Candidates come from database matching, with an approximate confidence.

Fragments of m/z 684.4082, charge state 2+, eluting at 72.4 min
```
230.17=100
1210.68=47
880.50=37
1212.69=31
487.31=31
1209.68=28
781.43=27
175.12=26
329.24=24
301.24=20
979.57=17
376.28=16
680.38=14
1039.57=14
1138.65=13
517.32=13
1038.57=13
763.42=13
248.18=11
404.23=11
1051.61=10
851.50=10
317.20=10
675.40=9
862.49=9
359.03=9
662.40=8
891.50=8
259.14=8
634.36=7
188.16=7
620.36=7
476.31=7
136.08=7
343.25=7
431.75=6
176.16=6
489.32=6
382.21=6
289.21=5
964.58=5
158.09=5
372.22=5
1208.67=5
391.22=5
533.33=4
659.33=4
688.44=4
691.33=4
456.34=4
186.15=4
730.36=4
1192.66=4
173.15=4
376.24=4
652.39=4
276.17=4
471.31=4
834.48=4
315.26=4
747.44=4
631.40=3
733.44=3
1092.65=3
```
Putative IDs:
- (+229.16)-SSIYTVVLTR 0.99
Modified residues: a TMT 6/10/11-plex tag on the N-terminus | Calculated monoisotopic mass: 1366.8023 Da | Error: -0.3 ppm | Intensity explained: 48% | Bond coverage: 9 of 9 | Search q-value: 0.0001 | Observed mass: 1366.802 Da
Assignments: 175.12 y1 | 276.17 y2 | 688.44 y6 | 851.50 y7 | 964.58 y8 | 1051.61 y9 | 317.20 b1 | 404.23 b2 | 517.32 b3 | 680.38 b4 | 781.43 b5 | 880.50 b6 | 979.57 b7 | 1092.65 b8 | 158.09 y1-NH3 | 259.14 y2-NH3 | 372.22 y3-NH3 | 834.48 y7-NH3 | 763.42 b5-H2O | 862.49 b6-H2O | 289.21 a1 | 376.24 a2 | 489.32 a3 | 675.40 p-H2O^2 | 136.08 Imm-Y | 230.17 tag ion

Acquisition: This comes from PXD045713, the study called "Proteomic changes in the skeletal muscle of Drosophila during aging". Species: Drosophila melanogaster. Experimental condition: run type: fraction series; strain: w1118; material: thorax (skeletal muscle), male; mixed conditions: age 1 week and 8 weeks; fraction: 6. The proteins had been digested by trypsin. Fragmentation: HCD; instrument: Orbitrap Fusion.